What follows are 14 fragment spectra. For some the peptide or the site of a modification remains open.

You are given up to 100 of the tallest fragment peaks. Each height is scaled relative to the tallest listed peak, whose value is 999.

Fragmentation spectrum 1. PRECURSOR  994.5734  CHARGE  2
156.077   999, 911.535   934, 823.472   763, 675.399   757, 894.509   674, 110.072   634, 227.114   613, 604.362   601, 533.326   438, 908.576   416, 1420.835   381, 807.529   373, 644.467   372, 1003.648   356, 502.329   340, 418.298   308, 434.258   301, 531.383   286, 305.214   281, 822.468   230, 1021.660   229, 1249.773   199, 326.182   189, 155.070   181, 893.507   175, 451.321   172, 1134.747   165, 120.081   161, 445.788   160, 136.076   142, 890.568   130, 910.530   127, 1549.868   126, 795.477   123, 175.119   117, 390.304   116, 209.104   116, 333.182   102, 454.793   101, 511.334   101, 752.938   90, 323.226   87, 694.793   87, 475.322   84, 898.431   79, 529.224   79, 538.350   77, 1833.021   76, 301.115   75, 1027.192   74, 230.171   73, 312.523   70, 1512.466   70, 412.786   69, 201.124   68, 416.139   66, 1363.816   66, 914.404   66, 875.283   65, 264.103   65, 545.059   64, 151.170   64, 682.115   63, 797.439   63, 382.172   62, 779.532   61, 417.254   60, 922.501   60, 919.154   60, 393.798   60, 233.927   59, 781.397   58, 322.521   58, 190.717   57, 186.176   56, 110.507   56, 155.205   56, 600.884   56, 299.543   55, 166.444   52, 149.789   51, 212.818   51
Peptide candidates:
1) (+304.21)-LLLYTILDNGELVAH | 0.99
PTMs: a TMTpro tag on the N-terminus
Cleavages seen: 14 of 14
Order not shown by the fragments: none
What each peak is: H immonium (110.07); Y immonium (136.08); y1 (156.08); y2-H2O (209.10); y2 (227.11); internal-NGE (301.12); intact tag (305.21); y3 (326.18); a1 (390.30); internal-DNGE (416.14); b1 (418.30); b2 (531.38); b3 (644.47); a4 (779.53); b4 (807.53); b5-H2O (890.57); b5 (908.58); b6-H2O (1003.65); b6 (1021.66); b7 (1134.75); b8 (1249.77); b9 (1363.82); b10 (1420.84); b11 (1549.87)

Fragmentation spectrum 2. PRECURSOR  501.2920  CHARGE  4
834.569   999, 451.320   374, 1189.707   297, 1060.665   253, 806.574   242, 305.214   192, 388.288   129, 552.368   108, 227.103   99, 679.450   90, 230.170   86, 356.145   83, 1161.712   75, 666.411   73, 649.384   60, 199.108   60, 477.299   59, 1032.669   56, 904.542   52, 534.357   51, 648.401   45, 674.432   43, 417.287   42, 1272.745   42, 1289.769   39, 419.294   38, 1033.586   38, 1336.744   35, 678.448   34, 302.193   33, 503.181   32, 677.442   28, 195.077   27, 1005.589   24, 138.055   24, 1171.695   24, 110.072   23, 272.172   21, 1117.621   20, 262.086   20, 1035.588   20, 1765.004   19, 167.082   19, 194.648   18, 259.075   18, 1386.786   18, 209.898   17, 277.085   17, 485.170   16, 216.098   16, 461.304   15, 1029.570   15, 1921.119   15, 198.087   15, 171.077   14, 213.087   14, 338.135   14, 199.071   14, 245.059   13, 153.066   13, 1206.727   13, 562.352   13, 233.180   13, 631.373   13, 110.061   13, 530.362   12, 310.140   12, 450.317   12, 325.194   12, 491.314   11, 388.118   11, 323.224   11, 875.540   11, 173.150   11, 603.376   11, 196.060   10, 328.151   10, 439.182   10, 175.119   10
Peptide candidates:
1) (+304.21)-PK(+304.21)PEEM(+15.99)NTK(+304.21) | 0.99
PTMs: a TMTpro tag on the N-terminus, a TMTpro tag on K2, oxidation on M6 and a TMTpro tag on K9
Cleavages seen: 6 of 8
Order not shown by the fragments: P1-K2, P3-E4
What each peak is: internal-NT-H2O (198.09); internal-PE-CO (199.11); internal-NT (216.10); internal-PE (227.10); internal-EM(+15.99)-H2O (259.08); internal-M(+15.99)N (262.09); internal-EM(+15.99) (277.09); intact tag (305.21); y3-NH3++ (325.19); internal-PEE-H2O (338.14); internal-PEE (356.15); y1 (451.32); internal-PEEM(+15.99) (503.18); internal-K(+304.21)P (530.36); y2-H2O (534.36); y2 (552.37); y3-H2O (648.40); y3-NH3 (649.38); y3 (666.41); a2 (806.57); b2 (834.57); a4 (1032.67); b4 (1060.67); a5 (1161.71); b5-H2O (1171.70); b5 (1189.71); b6-CH4SO (1272.75); b6 (1336.74); b7-CH4SO (1386.79)

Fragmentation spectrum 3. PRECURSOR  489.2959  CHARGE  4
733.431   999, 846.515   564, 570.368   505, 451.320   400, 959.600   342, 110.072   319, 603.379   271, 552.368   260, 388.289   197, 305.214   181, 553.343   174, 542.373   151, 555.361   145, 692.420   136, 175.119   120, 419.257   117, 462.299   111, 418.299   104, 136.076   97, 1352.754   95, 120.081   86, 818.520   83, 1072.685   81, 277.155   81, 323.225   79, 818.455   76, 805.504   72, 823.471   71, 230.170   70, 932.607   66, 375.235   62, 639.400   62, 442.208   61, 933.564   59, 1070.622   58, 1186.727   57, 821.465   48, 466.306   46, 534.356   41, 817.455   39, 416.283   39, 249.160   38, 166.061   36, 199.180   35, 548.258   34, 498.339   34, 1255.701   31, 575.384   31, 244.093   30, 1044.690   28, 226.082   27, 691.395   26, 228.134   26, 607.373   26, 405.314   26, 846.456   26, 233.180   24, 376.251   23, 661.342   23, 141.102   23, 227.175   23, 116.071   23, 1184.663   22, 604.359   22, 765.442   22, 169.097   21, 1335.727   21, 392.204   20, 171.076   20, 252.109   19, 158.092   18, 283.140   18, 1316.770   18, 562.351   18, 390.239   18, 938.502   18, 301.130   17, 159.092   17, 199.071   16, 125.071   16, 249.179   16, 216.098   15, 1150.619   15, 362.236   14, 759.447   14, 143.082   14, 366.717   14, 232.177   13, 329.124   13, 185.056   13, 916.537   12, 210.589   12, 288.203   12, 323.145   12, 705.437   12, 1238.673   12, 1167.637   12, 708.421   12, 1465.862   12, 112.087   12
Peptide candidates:
1) K(+304.21)HYLIINESTK(+304.21) | 0.95
PTMs: a TMTpro tag on K1 and a TMTpro tag on K11
Cleavages seen: 9 of 10
Order not shown by the fragments: K1-H2
What each peak is: H immonium (110.07); Y immonium (136.08); internal-LI-CO (199.18); internal-NE-CO (216.10); internal-NE-H2O (226.08); internal-LI (227.18); internal-IN (228.13); internal-NE (244.09); internal-YL-CO (249.16); internal-YL (277.16); internal-HY (301.13); intact tag (305.21); internal-YLI (390.24); a1 (405.31); y1 (451.32); y2-H2O (534.36); a2 (542.37); y2 (552.37); b2-NH3 (553.34); b2 (570.37); y3 (639.40); a3 (705.44); b3 (733.43); a4 (818.52); b4 (846.52); b5 (959.60); a6 (1044.69); b6 (1072.69); b7 (1186.73)

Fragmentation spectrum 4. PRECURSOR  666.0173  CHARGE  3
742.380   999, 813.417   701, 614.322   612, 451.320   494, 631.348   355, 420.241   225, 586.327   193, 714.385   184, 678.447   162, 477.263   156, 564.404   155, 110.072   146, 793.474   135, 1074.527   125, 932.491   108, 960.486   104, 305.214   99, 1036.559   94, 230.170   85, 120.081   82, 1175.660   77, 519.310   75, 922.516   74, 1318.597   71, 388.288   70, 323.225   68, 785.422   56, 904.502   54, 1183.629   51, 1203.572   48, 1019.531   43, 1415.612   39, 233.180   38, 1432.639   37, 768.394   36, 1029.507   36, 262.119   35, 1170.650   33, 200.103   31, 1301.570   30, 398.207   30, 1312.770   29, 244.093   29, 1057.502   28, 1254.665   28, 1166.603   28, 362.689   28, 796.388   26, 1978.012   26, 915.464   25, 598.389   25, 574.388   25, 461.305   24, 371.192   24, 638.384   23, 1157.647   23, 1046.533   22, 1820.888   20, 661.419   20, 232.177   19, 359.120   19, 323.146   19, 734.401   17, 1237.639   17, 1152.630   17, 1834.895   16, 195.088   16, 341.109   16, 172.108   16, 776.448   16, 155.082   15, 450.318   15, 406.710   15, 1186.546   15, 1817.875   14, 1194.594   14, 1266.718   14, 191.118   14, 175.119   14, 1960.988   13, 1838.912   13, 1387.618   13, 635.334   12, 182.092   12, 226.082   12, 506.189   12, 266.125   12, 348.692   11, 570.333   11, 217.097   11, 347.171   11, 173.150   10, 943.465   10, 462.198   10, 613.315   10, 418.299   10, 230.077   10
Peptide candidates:
1) (+304.21)-N(+0.98)GHQAFNEDNLK(+304.21) | 0.99
PTMs: a TMTpro tag on the N-terminus, deamidation on N1 and a TMTpro tag on K12
Cleavages seen: 11 of 11
Order not shown by the fragments: none
What each peak is: H immonium (110.07); F immonium (120.08); internal-QA-CO (172.11); internal-GH (195.09); internal-QA (200.10); internal-NE-H2O (226.08); internal-DN (230.08); internal-NE (244.09); internal-FN (262.12); internal-HQ (266.13); intact tag (305.21); internal-GHQ (323.15); internal-NED-H2O (341.11); internal-QAF (347.17); internal-NED (359.12); b4-H2O++ (362.69); b5-H2O++ (398.21); b1 (420.24); y1 (451.32); internal-AFNE (462.20); b2 (477.26); internal-FNED (506.19); y2 (564.40); a3 (586.33); b3 (614.32); y3-NH3 (661.42); y3 (678.45); a4 (714.39); b4 (742.38); y4-NH3 (776.45); a5 (785.42); y4 (793.47); b5-NH3 (796.39); b5 (813.42); y5-H2O (904.50); y5 (922.52); a6 (932.49); b6-NH3 (943.47); b6 (960.49); y6-NH3 (1019.53); y6 (1036.56); a7 (1046.53); b7-NH3 (1057.50); b7 (1074.53); y7-NH3 (1166.60); y7 (1183.63); b8-NH3 (1186.55); b8 (1203.57); y8-NH3 (1237.64); y8 (1254.67); b9-NH3 (1301.57); b9 (1318.60); b10-NH3 (1415.61); b10 (1432.64)

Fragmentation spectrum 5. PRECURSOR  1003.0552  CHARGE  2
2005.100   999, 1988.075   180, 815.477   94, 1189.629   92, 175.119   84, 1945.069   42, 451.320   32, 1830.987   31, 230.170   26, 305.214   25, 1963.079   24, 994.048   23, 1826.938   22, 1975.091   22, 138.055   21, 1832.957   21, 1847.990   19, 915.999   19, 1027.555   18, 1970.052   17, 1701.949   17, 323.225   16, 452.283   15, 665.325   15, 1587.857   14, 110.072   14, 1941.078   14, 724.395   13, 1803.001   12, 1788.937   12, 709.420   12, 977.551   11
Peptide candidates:
1) (+304.21)-FANSPRPDLWVLER isolated at M+1 | 0.90
PTMs: a TMTpro tag on the N-terminus
Cleavages seen: 6 of 13
Order not shown by the fragments: A2-S4, P5-R6, P7-D8, L9-V11, L12-E13
What each peak is: y1 (175.12); intact tag (305.21); b1 (452.28); b4 (724.40); y6 (815.48); b6 (977.55); prec-NH3++ (994.05); y8 (1027.56); b8 (1189.63); b11 (1587.86)

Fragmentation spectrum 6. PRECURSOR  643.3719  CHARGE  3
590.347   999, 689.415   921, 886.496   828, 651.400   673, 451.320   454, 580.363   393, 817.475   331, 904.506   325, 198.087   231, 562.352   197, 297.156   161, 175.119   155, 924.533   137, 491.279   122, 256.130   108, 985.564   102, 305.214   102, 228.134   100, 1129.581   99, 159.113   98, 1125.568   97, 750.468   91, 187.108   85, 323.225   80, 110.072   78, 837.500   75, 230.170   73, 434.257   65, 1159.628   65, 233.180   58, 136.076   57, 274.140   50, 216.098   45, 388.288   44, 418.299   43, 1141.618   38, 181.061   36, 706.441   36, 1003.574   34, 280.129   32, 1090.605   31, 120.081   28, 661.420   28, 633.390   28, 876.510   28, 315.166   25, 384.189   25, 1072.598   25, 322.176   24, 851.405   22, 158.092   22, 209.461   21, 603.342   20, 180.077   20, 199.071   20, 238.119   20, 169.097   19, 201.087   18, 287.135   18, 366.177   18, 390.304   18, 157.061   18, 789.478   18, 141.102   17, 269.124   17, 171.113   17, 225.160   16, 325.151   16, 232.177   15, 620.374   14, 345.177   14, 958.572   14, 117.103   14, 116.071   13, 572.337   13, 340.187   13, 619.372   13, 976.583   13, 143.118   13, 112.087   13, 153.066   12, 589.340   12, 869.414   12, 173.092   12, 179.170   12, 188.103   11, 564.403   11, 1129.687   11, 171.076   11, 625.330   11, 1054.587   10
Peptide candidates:
1) (+304.21)-EGVVQSVSSVAEK(+304.21) isolated at M+1 | 0.99
PTMs: a TMTpro tag on the N-terminus and a TMTpro tag on K13
Cleavages seen: 12 of 12
Order not shown by the fragments: none
What each peak is: internal-VA-CO (143.12); internal-SV-CO (159.11); internal-SV-H2O (169.10); internal-VA (171.11); internal-AE-CO (173.09); internal-SV (187.11); internal-QS-CO (188.10); internal-QS-H2O (198.09); internal-AE (201.09); internal-QS (216.10); internal-VQ (228.13); internal-SVS-H2O (256.13); internal-SVS (274.14); internal-VQS-H2O (297.16); intact tag (305.21); internal-VQS (315.17); internal-SSVA (345.18); b1 (434.26); y1 (451.32); b2 (491.28); a3 (562.35); b3-H2O (572.34); y2 (580.36); b3 (590.35); y3-H2O (633.39); y3 (651.40); a4 (661.42); b4 (689.42); y4 (750.47); a5 (789.48); b5 (817.48); y5 (837.50); a6 (876.51); b6-H2O (886.50); b6 (904.51); y6 (924.53); b7-H2O (985.56); b7 (1003.57); b8-H2O (1072.60); b8 (1090.61); b9-H2O (1159.63)

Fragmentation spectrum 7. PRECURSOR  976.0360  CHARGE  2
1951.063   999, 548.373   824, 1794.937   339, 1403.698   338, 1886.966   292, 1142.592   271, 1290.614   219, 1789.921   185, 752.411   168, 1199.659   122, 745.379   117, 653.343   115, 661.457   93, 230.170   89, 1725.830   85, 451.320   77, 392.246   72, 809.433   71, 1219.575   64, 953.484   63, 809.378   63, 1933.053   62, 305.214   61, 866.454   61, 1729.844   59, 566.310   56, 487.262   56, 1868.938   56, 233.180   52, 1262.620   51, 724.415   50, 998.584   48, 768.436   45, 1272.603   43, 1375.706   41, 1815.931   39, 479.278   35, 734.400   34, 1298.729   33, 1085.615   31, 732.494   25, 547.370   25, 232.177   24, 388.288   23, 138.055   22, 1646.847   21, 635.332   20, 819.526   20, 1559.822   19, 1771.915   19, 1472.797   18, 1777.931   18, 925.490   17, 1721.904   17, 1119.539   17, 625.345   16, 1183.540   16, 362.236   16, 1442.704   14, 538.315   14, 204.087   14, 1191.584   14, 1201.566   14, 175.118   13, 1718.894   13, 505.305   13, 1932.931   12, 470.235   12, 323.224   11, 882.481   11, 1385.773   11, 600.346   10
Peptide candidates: unassigned

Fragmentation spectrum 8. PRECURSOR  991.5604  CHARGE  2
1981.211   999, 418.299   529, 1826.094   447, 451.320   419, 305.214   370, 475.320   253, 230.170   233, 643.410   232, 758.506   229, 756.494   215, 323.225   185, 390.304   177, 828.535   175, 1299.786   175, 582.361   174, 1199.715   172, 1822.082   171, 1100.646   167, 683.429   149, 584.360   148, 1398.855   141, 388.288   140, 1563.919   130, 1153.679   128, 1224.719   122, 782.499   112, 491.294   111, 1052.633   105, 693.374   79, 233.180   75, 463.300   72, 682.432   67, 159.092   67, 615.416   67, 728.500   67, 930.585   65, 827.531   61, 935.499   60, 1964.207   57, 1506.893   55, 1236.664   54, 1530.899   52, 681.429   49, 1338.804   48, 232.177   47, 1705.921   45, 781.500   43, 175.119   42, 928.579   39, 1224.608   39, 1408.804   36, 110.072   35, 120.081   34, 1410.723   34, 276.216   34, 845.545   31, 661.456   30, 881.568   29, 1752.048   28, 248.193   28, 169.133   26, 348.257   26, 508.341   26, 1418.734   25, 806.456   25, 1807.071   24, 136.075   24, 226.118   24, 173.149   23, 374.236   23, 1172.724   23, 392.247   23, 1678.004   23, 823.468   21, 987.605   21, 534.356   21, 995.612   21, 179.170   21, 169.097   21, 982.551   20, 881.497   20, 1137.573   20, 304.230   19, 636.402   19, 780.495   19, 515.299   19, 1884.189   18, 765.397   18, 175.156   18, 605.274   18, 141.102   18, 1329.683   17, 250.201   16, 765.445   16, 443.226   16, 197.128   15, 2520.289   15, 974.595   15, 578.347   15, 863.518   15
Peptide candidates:
1) (+304.21)-SSVDLEW(+15.99)SPPLK(+304.21) | 0.40
What each peak is: W immonium (159.09); intact tag (305.21); b1 (392.25); y1 (451.32); b3 (578.35); y3 (661.46); b4 (693.37); y4 (758.51); b5 (806.46); y5-H2O (827.53); y5 (845.55); b6 (935.50); prec-H2O++ (982.55); b7 (1137.57); b8 (1224.61)

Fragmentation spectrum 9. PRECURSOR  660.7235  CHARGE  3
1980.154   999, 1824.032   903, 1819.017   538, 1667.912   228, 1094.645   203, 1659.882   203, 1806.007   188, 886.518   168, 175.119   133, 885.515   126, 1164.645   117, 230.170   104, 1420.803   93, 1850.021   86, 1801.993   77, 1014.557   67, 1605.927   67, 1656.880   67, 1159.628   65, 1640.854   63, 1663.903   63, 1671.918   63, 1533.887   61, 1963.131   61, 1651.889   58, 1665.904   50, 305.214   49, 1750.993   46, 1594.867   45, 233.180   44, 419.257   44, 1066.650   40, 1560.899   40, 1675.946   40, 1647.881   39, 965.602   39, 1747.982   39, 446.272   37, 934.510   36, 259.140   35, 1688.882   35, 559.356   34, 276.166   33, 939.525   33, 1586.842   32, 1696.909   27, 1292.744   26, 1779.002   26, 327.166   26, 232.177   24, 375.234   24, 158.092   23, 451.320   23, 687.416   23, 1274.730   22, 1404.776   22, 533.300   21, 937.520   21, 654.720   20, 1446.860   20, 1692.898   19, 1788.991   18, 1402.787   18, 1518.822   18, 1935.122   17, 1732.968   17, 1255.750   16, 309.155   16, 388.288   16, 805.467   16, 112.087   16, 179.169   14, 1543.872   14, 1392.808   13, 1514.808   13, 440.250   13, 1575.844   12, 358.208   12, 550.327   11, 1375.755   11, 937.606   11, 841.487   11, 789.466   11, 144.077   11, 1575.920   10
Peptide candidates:
1) (+304.21)-NNK(+304.21)EPTQLAVTR isolated at M+1 | 0.99
PTMs: a TMTpro tag on the N-terminus and a TMTpro tag on K3
Cleavages seen: 10 of 11
Order not shown by the fragments: P5-T6
What each peak is: R-NH3 immonium (112.09); y1-NH3 (158.09); y1 (175.12); y2-NH3 (259.14); y2 (276.17); intact tag (305.21); y3-NH3 (358.21); y3 (375.23); b1 (419.26); y4 (446.27); b2 (533.30); y5 (559.36); prec-NH3+++ (654.72); y6 (687.42); y8 (885.52); y8 iso1 (886.52); a3 (937.61); b3 (965.60); y9 (1014.56); a4 (1066.65); b4 (1094.65); b6-H2O (1274.73); b6 (1292.74); a7 (1392.81); b7-H2O (1402.79); b7 (1420.80); y10 (1446.86); b8 (1533.89); y11-NH3 (1543.87); y11 (1560.90)

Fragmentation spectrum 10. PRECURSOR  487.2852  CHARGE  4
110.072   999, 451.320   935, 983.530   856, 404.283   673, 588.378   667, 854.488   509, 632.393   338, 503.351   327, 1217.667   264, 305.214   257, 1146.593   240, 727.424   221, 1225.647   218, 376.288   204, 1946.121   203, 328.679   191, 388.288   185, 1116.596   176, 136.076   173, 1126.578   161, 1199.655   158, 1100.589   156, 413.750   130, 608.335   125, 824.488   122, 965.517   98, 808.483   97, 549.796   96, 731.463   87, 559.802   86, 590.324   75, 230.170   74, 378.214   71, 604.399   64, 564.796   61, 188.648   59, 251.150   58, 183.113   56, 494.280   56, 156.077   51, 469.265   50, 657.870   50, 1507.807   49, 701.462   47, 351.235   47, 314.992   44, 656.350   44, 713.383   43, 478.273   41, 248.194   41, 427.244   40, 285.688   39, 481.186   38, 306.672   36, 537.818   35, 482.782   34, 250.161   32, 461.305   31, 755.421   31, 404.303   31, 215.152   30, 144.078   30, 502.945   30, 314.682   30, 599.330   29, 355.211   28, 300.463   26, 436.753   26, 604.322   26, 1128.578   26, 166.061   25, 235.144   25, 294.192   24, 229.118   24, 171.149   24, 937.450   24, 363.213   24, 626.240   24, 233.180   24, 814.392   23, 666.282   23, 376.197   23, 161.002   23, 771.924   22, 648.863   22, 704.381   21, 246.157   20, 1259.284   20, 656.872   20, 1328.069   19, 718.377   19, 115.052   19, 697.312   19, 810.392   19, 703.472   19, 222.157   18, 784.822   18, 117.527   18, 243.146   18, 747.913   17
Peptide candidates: no reliable match

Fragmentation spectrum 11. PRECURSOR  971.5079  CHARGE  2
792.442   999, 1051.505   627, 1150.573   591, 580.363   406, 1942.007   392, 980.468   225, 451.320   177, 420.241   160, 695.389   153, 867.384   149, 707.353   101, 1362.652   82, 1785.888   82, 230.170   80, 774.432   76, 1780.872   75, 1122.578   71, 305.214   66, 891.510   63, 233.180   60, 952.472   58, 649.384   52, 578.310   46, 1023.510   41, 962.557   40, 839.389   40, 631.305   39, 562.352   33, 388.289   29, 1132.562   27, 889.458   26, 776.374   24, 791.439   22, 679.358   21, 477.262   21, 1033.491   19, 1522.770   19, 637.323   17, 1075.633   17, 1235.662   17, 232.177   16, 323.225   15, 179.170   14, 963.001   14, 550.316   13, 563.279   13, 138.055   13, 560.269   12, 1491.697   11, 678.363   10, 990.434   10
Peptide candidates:
1) (+304.21)-DGTEC(+57.02)LAVPN(+0.98)EK(+304.21) | 0.99
PTMs: a TMTpro tag on the N-terminus, carbamidomethylation on C5, deamidation on N10 and a TMTpro tag on K12
Cleavages seen: 11 of 11
Order not shown by the fragments: none
What each peak is: intact tag (305.21); b1 (420.24); y1 (451.32); b2 (477.26); a3 (550.32); y2-H2O (562.35); b3 (578.31); y2 (580.36); y3-NH3 (678.36); a4 (679.36); y3 (695.39); b4 (707.35); y4-H2O (774.43); y4 (792.44); a5 (839.39); b5 (867.38); y5 (891.51); a6 (952.47); prec-NH3++ (963.00); b6 (980.47); a7 (1023.51); b7-H2O (1033.49); b7 (1051.51); y7 (1075.63); a8 (1122.58); b8-H2O (1132.56); b8 (1150.57); y8 (1235.66); b10 (1362.65); b11 (1491.70); y11 (1522.77); prec (1942.01)

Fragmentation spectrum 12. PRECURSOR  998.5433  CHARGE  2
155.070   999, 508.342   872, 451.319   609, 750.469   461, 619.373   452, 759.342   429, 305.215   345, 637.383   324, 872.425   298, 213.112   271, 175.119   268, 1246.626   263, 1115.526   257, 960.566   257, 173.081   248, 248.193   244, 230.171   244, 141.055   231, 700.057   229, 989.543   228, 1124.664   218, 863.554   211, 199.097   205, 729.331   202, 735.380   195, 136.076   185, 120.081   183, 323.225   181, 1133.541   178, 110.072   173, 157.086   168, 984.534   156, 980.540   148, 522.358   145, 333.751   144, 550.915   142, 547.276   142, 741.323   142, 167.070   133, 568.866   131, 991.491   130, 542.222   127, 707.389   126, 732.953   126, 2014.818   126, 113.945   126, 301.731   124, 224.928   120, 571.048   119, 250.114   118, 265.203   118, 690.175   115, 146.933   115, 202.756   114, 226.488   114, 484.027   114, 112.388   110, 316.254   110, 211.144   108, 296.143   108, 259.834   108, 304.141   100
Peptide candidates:
1) (+304.21)-SLDDIFNILEGK(+304.21), carrying an aluminium ion in place of three protons (+23.958 Da) at an undetermined site | 0.90
What each peak is: F immonium (120.08); intact tag (305.22); y1 (451.32); y2 (508.34); y8++ (619.37); y3 (637.38); b4-H2O (741.32); y4 (750.47); b4 (759.34); y5 (863.55); b5 (872.43); y6-NH3 (960.57); prec-H2O++ (989.54); b7-H2O (1115.53); y7 (1124.66); b7 (1133.54); b8 (1246.63)

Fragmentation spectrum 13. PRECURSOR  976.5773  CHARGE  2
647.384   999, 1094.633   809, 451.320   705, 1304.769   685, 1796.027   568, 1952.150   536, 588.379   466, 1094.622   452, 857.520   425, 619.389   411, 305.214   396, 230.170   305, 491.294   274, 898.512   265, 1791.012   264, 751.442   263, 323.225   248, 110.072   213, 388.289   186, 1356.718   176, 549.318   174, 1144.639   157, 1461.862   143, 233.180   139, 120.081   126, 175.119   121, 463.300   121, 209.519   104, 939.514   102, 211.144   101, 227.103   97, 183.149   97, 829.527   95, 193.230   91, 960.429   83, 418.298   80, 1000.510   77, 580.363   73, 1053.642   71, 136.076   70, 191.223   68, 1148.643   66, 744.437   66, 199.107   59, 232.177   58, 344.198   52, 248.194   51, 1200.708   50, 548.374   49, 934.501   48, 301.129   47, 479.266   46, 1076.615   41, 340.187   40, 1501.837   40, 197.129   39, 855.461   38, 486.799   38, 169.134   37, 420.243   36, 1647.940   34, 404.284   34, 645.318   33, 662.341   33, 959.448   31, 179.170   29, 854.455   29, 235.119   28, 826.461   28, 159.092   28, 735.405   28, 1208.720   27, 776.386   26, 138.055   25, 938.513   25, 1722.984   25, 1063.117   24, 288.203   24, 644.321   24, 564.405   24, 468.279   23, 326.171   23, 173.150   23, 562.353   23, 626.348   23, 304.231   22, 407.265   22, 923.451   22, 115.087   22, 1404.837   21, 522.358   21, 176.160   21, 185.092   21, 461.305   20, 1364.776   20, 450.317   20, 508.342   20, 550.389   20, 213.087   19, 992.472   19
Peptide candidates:
1) (+304.21)-WGVPIPVFYHK(+304.21) isolated at M+1 | 0.99
PTMs: a TMTpro tag on the N-terminus and a TMTpro tag on K11
Cleavages seen: 8 of 10
Order not shown by the fragments: G2-V3, P6-V7
What each peak is: H immonium (110.07); F immonium (120.08); Y immonium (136.08); W immonium (159.09); internal-VP-CO (169.13); internal-PI-CO (183.15); internal-VP (197.13); internal-PI (211.14); internal-YH (301.13); intact tag (305.21); internal-PVF (344.20); internal-VPIP (407.27); y1 (451.32); a1 (463.30); b1 (491.29); y2 (588.38); a3 (619.39); internal-PVFYH (644.32); b3 (647.38); b4 (744.44); y3 (751.44); a5 (829.53); b5 (857.52); y4 (898.51); b7 (1053.64); y6 (1094.63); b8 (1200.71); y8 (1304.77)

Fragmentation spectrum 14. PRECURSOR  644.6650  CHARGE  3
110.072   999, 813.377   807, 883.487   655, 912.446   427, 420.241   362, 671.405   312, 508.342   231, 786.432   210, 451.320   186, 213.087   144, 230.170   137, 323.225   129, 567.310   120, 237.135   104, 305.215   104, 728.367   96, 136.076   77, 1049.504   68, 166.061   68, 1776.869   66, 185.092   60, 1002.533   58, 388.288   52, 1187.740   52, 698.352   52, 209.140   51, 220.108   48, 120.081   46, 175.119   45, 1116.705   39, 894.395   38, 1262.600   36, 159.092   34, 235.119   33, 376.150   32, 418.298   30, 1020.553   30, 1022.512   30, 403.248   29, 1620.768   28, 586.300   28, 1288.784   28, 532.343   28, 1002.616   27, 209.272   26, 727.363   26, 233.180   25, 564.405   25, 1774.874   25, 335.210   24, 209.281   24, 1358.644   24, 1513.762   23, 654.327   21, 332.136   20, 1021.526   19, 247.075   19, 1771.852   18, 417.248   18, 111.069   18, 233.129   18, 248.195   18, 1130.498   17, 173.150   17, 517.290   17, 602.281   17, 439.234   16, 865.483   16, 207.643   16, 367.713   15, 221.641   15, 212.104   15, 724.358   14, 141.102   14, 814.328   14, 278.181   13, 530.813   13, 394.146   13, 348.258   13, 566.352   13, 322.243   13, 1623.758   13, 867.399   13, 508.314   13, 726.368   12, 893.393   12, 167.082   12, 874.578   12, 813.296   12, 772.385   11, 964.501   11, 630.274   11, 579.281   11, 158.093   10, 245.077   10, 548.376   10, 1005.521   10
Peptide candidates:
1) (+304.21)-N(+0.98)FMDVHPDYGK(+304.21) | 0.99
PTMs: a TMTpro tag on the N-terminus, deamidation on N1 and a TMTpro tag on K11
Cleavages seen: 10 of 10
Order not shown by the fragments: none
What each peak is: H immonium (110.07); F immonium (120.08); Y immonium (136.08); internal-PD-CO (185.09); internal-VH-CO (209.14); internal-PD (213.09); internal-HP (235.12); internal-VH (237.14); internal-MD (247.08); intact tag (305.22); internal-PDY (376.15); internal-FMD (394.15); b1 (420.24); y1 (451.32); y2 (508.34); b2 (567.31); y3 (671.41); b3 (698.35); y4 (786.43); b4 (813.38); y5 (883.49); b5 (912.45); y6-H2O (1002.53); y6 (1020.55); b6 (1049.50)

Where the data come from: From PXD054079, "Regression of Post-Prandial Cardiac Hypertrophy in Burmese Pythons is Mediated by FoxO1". Sample origin: Python bivittatus. Enzyme: trypsin. Measurements were performed with Q Exactive HF-X as the instrument. Fragment peaks have been charge-reduced to 1+ wherever their charge could be determined.